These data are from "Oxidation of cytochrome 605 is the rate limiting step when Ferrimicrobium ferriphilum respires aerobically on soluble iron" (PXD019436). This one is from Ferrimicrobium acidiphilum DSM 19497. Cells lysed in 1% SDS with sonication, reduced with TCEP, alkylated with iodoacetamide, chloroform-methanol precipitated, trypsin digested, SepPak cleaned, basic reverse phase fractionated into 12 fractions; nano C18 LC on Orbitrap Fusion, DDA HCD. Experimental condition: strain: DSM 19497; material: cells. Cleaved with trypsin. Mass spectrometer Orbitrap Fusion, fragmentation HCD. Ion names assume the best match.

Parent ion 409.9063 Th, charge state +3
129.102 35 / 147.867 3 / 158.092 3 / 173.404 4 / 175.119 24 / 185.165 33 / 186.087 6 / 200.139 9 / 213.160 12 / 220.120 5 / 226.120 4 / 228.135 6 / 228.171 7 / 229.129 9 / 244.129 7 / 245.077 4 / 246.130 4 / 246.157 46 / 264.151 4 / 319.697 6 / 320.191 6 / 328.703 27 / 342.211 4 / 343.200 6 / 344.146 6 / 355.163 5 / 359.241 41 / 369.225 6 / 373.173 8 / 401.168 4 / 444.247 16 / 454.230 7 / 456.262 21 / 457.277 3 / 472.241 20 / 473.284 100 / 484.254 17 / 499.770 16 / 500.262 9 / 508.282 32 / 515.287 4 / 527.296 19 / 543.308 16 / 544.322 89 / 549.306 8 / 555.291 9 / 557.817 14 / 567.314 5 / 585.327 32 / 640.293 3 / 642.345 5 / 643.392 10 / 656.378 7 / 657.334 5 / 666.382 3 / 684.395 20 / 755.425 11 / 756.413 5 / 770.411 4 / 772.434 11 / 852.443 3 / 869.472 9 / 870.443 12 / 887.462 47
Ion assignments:
  175.12 y1 +R
  246.16 y2 +A
  359.24 y3 +I
  473.28 y4 +N
  544.32 y5 +A
  643.39 y6 +V
  772.43 y7 +E
  887.46 y8 +D
  508.28 y9++ +K
  557.82 y10++ +V
  213.16 b2 +IV
  585.33 b5 +KDE
  684.40 b6 +V
  755.43 b7 +A
  869.47 b8 +N
  158.09 y1-NH3
  229.13 y2-NH3
  342.21 y3-NH3
  456.26 y4-NH3
  264.15 y5-NH3++
  870.44 y8-NH3
  499.77 y9-NH3++
  549.31 y10-NH3++
  567.31 b5-H2O
  666.38 b6-H2O
  852.44 b8-NH3
  185.17 a2
  186.09 int. AN
  200.14 int. NI-CO
  228.14 int. NI
  228.17 int. VK
  244.13 int. KD
  245.08 int. DE
  343.20 int. VKD
  344.15 int. DEV
  355.16 int. KDE-H2O
  373.17 int. KDE
  472.24 int. VKDE
Likeliest peptide: IVKDEVANIAR [confident]
Molecular formula: C53H94N16O17
Precursor mass error: -1.0 ppm
Share of listed intensity explained: 75%
Bond coverage: 10 of 10
Source protein: SPBc2 prophage-derived glycosyltransferase SunS (sunS1, A0A0D8FWE2)
Precursor neutral mass: 1226.697 Da
Order taken from the database: none